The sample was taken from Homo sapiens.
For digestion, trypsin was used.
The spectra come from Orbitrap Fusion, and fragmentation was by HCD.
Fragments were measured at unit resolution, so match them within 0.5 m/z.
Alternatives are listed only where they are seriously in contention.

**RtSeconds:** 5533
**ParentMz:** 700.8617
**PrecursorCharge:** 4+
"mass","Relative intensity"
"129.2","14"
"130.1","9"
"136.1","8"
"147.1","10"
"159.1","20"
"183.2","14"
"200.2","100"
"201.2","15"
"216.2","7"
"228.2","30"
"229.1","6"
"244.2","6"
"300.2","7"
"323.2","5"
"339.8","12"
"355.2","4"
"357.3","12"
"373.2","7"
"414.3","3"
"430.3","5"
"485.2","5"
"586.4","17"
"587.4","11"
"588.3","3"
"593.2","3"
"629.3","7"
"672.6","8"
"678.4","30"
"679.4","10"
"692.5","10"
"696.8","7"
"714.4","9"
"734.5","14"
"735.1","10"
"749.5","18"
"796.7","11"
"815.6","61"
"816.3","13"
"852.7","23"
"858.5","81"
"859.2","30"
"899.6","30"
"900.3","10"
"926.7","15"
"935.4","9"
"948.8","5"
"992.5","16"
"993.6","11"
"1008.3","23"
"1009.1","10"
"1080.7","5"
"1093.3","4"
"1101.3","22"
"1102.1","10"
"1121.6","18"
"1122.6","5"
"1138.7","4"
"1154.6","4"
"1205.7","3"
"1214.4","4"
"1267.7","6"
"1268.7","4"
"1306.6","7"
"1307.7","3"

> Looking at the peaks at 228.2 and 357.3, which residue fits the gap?
Here the gap is 129.1, a match for glutamate (E) with its residue mass of 129.0.

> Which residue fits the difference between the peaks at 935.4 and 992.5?
Difference 57.1, in line with glycine (G) (residue mass 57.0).

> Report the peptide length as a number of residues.
Number of residues: 23.

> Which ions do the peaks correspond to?
mz,ion
147.1,y1
678.4,y6
339.8,y6²⁺
749.5,y7
935.4,y8
992.5,y9
1121.6,y10
1306.6,y12
926.7,y16²⁺
1008.3,y17²⁺
672.6,y17³⁺
1101.3,y18²⁺
734.5,y18³⁺
796.7,y19³⁺
815.6,y20³⁺
858.5,y21³⁺
228.2,b2
357.3,b3
414.3,b4
129.2,y1-H2O
200.2,a2
136.1,Imm-Y
159.1,Imm-W
679.4,y6+i
993.6,y9+i
1122.6,y10+i
1307.7,y12+i

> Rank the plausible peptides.
NLEGWWYIRYLGKEGWAPASYLK (prob. 0.99)

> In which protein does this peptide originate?
SH3 and PX domain-containing protein 2A (SH3PXD2A, Q5TCZ1), residues 299 to 321.